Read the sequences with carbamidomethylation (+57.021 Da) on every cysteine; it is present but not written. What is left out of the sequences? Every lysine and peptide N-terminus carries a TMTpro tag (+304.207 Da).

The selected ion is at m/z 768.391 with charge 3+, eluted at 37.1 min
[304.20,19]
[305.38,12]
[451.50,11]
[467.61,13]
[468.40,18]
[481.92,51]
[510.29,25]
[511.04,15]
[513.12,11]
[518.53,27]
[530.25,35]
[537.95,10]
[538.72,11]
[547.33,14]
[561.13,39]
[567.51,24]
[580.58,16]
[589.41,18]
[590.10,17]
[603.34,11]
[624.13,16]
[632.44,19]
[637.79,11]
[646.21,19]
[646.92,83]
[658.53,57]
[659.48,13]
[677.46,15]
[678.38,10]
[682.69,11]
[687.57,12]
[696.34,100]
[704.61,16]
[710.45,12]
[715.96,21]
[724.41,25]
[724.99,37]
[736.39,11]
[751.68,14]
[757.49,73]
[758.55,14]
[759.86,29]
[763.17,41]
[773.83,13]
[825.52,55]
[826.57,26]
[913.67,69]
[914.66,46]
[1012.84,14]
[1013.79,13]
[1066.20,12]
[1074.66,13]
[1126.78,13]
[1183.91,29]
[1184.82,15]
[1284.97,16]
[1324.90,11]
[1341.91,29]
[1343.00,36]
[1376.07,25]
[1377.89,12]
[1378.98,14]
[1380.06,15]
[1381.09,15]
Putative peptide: YVEEHGTGNVGVVGAPEER, very strong, 99%
Molecular formula: C93[13C]7H156N26[15N]2O34; Monoisotopic mass: 2302.1514 Da; Intensity explained: 51%; Cleavages seen: 14 of 18; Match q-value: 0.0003; Taxon: Mus musculus
Annotation:
[304.20,19] = y2
[305.38,12] = ?
[451.50,11] = ?
[467.61,13] = ?
[468.40,18] = b1
[481.92,51] = b5++
[510.29,25] = ?
[511.04,15] = ?
[513.12,11] = ?
[518.53,27] = ?
[530.25,35] = y4
[537.95,10] = ?
[538.72,11] = ?
[547.33,14] = ?
[561.13,39] = b7++
[567.51,24] = b2
[580.58,16] = ?
[589.41,18] = b8++
[590.10,17] = ?
[603.34,11] = ?
[624.13,16] = ?
[632.44,19] = ?
[637.79,11] = ?
[646.21,19] = ?
[646.92,83] = ?
[658.53,57] = y6
[659.48,13] = y6 M+1
[677.46,15] = ?
[678.38,10] = ?
[682.69,11] = ?
[687.57,12] = ?
[696.34,100] = b10++ or b3
[704.61,16] = ?
[710.45,12] = ?
[715.96,21] = ?
[724.41,25] = b11++
[724.99,37] = ?
[736.39,11] = ?
[751.68,14] = ?
[757.49,73] = y7
[758.55,14] = y7 M+1
[759.86,29] = ?
[763.17,41] = ?
[773.83,13] = ?
[825.52,55] = b4
[826.57,26] = b4 M+1
[913.67,69] = y9
[914.66,46] = y9 M+1
[1012.84,14] = y10
[1013.79,13] = ?
[1066.20,12] = ?
[1074.66,13] = ?
[1126.78,13] = y11
[1183.91,29] = y12
[1184.82,15] = y12 M+1
[1284.97,16] = y13
[1324.90,11] = ?
[1341.91,29] = y14
[1343.00,36] = ?
[1376.07,25] = ?
[1377.89,12] = ?
[1378.98,14] = ?
[1380.06,15] = ?
[1381.09,15] = ?

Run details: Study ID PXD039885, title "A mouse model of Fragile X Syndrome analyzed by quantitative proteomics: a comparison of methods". The sample originates from Mus musculus. The study compares seven quantitative proteomics strategies (label-free DDA, BoxCar, DIA, and several TMTpro methods including MS2, SPS-MS3, real-time search and complementary ion quantification) on cerebellum from wild type and Fmr1 knockout mice, a model of Fragile X Syndrome. Four biological replicates per genotype, each pooled from three mice, were prepared. In TMT runs all samples of both genotypes are multiplexed in one run. Sample conditions: material: cerebellum; tmt mix: wild type and Fmr1 knockout. Cleaved with trypsin. The measurements used Orbitrap Eclipse as the mass spectrometer and HCD for fragmentation. Fragment masses are of low resolution, good to about 0.5 m/z.